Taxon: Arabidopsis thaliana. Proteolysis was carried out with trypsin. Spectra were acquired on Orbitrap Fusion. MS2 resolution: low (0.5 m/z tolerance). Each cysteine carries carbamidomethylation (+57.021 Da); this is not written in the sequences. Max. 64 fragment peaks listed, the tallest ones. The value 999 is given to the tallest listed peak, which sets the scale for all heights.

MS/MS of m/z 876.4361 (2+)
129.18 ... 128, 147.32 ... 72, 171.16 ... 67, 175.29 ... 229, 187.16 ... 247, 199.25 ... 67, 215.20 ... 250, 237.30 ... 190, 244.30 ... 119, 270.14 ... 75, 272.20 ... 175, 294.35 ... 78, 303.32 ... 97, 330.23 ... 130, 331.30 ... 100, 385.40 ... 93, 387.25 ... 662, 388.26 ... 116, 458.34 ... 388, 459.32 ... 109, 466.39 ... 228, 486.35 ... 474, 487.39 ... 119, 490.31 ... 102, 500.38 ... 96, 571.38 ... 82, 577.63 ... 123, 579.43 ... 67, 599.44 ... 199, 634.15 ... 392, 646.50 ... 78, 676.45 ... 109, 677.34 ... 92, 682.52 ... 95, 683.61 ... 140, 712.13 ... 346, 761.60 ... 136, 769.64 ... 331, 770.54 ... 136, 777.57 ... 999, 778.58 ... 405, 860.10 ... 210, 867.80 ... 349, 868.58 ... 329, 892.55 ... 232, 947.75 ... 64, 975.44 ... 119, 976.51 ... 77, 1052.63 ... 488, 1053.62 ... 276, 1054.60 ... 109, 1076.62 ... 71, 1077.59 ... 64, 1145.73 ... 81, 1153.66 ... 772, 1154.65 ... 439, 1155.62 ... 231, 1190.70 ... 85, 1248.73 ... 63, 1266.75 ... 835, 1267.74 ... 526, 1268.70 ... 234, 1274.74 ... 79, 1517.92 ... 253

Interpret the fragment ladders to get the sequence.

A precursor at m/z 876.4361 with charge 2+ means a neutral mass of 1750.858 Da.

Starting from water plus a proton (19.018), the y series reads from the C-terminus:
y1 175.29: +156.27 = R
y2 303.32: +128.03 = K/Q
y3 466.39: +163.07 = Y
y4 579.43: +113.04 = L/I
y6 777.57: +198.14 = a mass that would fit P + T, or V + V
y7 892.55: +114.98 = D
y8 1052.63: +160.08 = C(+57.02)
y9 1153.66: +101.03 = T
y10 1266.75: +113.09 = L/I
What is left from the last y ion to MH+: 485.11 = a gap, left open

b series, read from the N-terminus, beginning at a proton (1.007):
b2 215.20: +214.19 = a mass that would fit D + V, or L/I + T
b3 330.23: +115.03 = D
b4 387.25: +57.02 = G
b5 486.35: +99.10 = V
b6 599.44: +113.09 = L/I
b 975.44: +376.00 = a gap, left open

The steps fix (214.19 Da)DGVLTCD(198.14 Da)LY(K/Q)R, where a mass stands for residues that they leave open. Leu and Ile weigh the same, so both are written L.

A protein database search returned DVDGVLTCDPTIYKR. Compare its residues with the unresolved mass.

214.19 Da is DV, whose residues add up to 214.095.
198.14 Da is PT, whose residues add up to 198.100.
Calculated mass 1750.856 Da; observed 1750.858 Da.

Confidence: very high, 99%
Assigned peaks: 175.29 y1; 303.32 y2; 466.39 y3; 579.43 y4; 777.57 y6; 892.55 y7; 1052.63 y8; 1153.66 y9; 577.63 y9++; 1266.75 y10; 634.15 y10++; 683.61 y11++; 712.13 y12++; 769.64 y13++; 215.20 b2; 330.23 b3; 387.25 b4; 486.35 b5; 599.44 b6; 975.44 b9; 1248.73 y10-H2O; 682.52 b7-H2O; 187.16 a2; 458.34 a5; 571.38 a6; 867.80 precursor-H2O++; 388.26 b4 M+1; 487.39 b5 M+1; 778.58 y6 M+1; 976.51 b9 M+1; 1053.62 y8 M+1; 1154.65 y9 M+1; 1267.74 y10 M+1